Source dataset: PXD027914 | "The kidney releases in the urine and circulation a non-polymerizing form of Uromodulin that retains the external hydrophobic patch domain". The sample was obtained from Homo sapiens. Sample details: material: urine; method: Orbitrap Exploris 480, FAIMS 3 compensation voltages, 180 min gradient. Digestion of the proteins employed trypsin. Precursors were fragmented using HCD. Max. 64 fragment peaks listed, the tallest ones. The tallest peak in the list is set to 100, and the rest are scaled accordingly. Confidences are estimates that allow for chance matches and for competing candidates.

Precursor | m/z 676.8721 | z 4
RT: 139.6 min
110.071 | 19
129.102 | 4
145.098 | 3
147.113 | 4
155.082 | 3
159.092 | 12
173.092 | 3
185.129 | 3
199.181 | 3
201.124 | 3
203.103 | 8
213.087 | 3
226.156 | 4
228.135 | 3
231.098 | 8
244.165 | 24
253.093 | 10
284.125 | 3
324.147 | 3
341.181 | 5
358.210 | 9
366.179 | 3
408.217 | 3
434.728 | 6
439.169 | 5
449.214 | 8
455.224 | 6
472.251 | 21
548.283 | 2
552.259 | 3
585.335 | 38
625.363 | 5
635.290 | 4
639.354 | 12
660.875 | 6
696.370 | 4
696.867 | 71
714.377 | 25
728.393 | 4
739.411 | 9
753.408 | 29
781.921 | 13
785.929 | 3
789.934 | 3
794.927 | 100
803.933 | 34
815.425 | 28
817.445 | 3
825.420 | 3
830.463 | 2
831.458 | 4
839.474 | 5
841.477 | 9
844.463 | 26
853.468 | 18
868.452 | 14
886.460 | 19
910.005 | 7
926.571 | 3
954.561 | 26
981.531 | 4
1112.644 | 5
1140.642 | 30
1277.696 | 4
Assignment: LLDRETLLWHN(+0.98)ITVIATEINNPK, high, 99%
PTMs: deamidation on N11; Calculated mass: 2703.4596 Da; Error: -0.1 ppm; Cleavages seen: 17 of 22; Protein match: Cadherin-6 (CDH6, P55285); Location: 445-467; Observed mass: 2703.459 Da; Residues the ladder does not order: L1-T6
Peak labels: 110.071 immonium H | 129.102 y1-H2O | 145.098 internal AT-CO | 147.113 y1 | 155.082 internal AT-H2O | 159.092 immonium W | 173.092 internal AT | 185.129 internal IA | 199.181 a2 | 201.124 internal TV | 203.103 internal ET-CO | 213.087 internal ET-H2O | 226.156 y2-H2O | 228.135 internal IN | 231.098 internal ET | 244.165 y2 | 253.093 internal HN(+0.98) | 324.147 internal WH | 341.181 y3-NH3 | 358.210 y3 | 366.179 internal HN(+0.98)I | 408.217 y7^2 | 434.728 y8-H2O^2 | 439.169 internal WHN(+0.98) | 455.224 y4-NH3 | 472.251 y4 | 552.259 internal LWHN(+0.98) | 585.335 y5 | 639.354 b10^2 | 696.370 y6-H2O | 696.867 b11^2 | 714.377 y6 | 728.393 b6 | 753.408 b12^2 | 794.927 b13-H2O^2 | 803.933 b13^2 | 815.425 y7 | 841.477 b7 | 844.463 b14-H2O^2 | 853.468 b14^2 | 868.452 y8-H2O | 886.460 y8 | 910.005 b15^2 | 926.571 a8 | 954.561 b8 | 981.531 y9-H2O | 1112.644 a9 | 1140.642 b9 | 1277.696 b10